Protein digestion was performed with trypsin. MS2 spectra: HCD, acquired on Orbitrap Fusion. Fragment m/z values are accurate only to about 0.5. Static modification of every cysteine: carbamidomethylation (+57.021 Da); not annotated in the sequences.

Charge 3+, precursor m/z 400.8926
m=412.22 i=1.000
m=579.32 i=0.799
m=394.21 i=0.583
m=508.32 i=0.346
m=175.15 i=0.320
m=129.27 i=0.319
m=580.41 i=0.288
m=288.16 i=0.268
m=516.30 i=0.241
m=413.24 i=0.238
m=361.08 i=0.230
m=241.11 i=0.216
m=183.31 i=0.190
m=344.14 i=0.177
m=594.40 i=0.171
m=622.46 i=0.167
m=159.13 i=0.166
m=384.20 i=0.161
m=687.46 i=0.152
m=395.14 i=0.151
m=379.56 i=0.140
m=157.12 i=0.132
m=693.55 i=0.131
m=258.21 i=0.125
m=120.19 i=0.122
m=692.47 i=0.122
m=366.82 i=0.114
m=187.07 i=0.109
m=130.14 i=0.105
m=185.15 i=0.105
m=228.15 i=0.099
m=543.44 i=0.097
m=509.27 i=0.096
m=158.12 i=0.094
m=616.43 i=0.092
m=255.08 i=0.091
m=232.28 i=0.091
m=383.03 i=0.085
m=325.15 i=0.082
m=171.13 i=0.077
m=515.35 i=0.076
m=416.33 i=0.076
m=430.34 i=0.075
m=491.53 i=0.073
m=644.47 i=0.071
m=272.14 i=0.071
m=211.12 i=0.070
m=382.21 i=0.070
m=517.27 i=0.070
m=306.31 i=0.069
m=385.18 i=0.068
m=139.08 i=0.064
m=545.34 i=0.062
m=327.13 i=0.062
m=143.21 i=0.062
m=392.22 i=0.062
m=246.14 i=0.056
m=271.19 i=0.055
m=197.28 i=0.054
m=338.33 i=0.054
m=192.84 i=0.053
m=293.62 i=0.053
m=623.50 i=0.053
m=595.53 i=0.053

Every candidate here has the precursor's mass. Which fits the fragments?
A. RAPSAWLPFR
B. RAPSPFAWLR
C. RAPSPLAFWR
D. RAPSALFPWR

The peptide is RAPSPLAFWR (C).

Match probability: 0.99
Peaks accounted for:
imm. F: 120.19
a1: 129.27
y1-H2O: 157.12
imm. W: 159.13
y1: 175.15
b2-NH3: 211.12
b2: 228.15
b3: 325.15
y2: 361.08
b4-H2O: 394.21
b4-H2O 13C: 395.14
b4: 412.22
b4 13C: 413.24
y3: 508.32
y4: 579.32
y4 13C: 580.41
b6: 622.46
b6 13C: 623.50
y5: 692.47
b7: 693.55